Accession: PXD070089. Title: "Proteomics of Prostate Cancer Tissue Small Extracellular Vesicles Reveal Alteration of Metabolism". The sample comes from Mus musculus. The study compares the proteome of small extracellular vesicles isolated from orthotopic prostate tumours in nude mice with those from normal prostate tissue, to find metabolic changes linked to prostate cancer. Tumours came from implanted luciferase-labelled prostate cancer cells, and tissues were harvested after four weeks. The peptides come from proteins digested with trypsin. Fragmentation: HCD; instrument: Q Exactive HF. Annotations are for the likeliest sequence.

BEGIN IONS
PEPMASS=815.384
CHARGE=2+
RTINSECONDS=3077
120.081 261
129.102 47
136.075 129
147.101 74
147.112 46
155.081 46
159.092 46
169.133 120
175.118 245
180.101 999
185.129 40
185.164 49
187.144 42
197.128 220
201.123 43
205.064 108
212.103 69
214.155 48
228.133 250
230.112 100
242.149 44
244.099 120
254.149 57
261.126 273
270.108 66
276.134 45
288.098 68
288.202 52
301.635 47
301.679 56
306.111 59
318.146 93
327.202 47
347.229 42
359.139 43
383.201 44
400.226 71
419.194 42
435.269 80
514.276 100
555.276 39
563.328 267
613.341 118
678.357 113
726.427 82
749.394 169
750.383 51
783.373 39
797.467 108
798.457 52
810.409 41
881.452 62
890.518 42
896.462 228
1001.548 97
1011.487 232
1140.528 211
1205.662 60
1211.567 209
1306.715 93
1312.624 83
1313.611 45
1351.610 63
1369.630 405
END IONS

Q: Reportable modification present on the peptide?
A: Yes. Modification(s): oxidation on M2.

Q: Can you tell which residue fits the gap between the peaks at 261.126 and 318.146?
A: The interval measures 57.020 and matches glycine (G), residue mass 57.021.

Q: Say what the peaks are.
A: y1 = 175.118; y2 = 288.202; y3 = 435.269; y4 = 563.328; y5 = 678.357; y6 = 749.394; y7 = 896.462; y8 = 1011.487; y9 = 1140.528; y10 = 1211.567; y11 = 1312.624; y12 = 1369.630; b2 = 261.126; b3 = 318.146; b4 = 419.194; y12-H2O = 1351.610; b2-CH4SO = 197.128; b3-CH4SO = 254.149; b6-CH4SO = 555.276; internal M(+15.99)G = 205.064; internal GTA-H2O = 212.103; internal GTA = 230.112; internal QF = 276.134; internal M(+15.99)GT-H2O = 288.098; internal M(+15.99)GT = 306.111; immonium F = 120.081

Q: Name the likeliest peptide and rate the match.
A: LM(+15.99)GTAEDFADQFLR, very strong